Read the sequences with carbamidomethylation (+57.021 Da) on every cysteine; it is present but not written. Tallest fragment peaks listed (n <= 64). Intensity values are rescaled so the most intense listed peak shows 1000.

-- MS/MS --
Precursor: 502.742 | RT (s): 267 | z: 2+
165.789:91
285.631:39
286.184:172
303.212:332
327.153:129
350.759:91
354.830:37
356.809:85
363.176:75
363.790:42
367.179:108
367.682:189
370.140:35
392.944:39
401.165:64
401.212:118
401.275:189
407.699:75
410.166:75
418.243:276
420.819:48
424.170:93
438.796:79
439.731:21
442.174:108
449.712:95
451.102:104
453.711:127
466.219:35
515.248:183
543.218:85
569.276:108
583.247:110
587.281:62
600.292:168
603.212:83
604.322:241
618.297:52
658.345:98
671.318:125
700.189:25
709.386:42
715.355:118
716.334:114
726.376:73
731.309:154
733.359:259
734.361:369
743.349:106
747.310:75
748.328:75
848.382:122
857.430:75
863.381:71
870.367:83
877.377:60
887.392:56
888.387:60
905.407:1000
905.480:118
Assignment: VGDEWDKR
Confidence: 0.99
Lower-ranked matches: n/a
Monoisotopic mass: 1003.4723 Da
Intensity explained: 41%
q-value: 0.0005
Observed mass: 1003.469 Da
Peak assignments: 303.212 = y2; 418.243 = y3; 604.322 = y4; 733.359 = y5; 367.179 = y5^2; 848.382 = y6; 905.407 = y7; 401.165 = b4; 286.184 = y2-NH3; 401.212 = y3-NH3; 715.355 = y5-H2O; 716.334 = y5-NH3; 887.392 = y7-H2O; 888.387 = y7-NH3

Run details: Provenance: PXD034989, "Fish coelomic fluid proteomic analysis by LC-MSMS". Proteolysis: trypsin. Instrument of acquisition: timsTOF Pro.